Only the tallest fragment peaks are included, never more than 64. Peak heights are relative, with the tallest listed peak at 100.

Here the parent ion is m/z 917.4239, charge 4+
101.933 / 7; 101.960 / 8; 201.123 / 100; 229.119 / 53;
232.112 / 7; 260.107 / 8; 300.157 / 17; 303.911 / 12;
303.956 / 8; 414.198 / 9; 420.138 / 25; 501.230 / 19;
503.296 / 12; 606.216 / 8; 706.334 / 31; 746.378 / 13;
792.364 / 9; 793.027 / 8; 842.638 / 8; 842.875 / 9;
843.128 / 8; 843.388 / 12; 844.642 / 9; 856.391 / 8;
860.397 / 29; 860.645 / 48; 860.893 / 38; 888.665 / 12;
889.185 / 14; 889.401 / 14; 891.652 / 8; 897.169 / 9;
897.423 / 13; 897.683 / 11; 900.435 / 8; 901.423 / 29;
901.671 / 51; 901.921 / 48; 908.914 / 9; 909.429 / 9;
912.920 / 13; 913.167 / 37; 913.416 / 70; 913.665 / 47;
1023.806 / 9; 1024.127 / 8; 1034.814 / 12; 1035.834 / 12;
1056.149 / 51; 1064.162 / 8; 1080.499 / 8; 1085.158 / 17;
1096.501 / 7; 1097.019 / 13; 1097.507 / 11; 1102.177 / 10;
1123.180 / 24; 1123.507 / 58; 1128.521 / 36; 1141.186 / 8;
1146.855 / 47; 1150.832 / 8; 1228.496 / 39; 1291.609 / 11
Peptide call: DIANSPHELYRN[Deamidated]NYATM[Oxidation]RPDSTEIDQDTINR
ID confidence: 0.55
Other candidates: DIANSPHELYRN[Deamidated]NYATMRP[Oxidation]DSTEIDQDTINR 0.25; none of these 0.20
Ion assignments for the first candidate: 201.123 a2, 229.119 b2, 300.157 b3, 414.198 b4, 501.230 b5, 503.296 y4, 706.334 b12++, 746.378 y6, 842.638 y28++++, 843.388 y7-H2O, 860.397 y29++++, 860.645 y29++++ 13C, 860.893 y29++++ 13C2, 888.665 y30++++, 897.423 y22+++, 901.423 prec-CH4SO++++, 901.671 prec-CH4SO++++ 13C, 901.921 prec-CH4SO++++ 13C2, 912.920 prec-H2O++++, 913.167 prec-NH3++++, 913.416 prec-NH3++++ 13C, 913.665 prec-NH3++++ 13C2, 1023.806 y25+++, 1056.149 y26+++, 1085.158 y27+++, 1123.180 y28+++, 1123.507 b10-NH3, 1128.521 y19++, 1146.855 y29+++, 1291.609 y11

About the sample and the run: The sample under study is from Mus musculus. Proteins were cut into peptides with trypsin. Instrument: Q Exactive HF-X (fragmentation by HCD).